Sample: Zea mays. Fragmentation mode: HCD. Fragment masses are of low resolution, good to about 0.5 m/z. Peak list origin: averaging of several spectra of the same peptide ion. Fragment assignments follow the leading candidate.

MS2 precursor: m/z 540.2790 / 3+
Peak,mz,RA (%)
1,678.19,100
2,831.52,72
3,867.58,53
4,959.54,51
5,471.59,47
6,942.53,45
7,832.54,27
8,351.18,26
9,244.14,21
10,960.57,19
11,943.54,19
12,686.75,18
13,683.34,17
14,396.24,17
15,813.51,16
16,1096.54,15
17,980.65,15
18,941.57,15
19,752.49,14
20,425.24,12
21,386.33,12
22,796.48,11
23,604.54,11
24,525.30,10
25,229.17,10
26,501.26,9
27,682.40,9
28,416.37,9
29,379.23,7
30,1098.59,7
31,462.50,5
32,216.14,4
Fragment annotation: 831.52 [y_7], 416.37 [y_7(2+)], 959.54 [y_8 +Q], 686.75 [y_12(2+)], 229.17 [b_2-H2O], 832.54 [y_7 isotope], 960.57 [y_8 isotope]
Call: FVQDGIQASHEFLK
Certainty: toss-up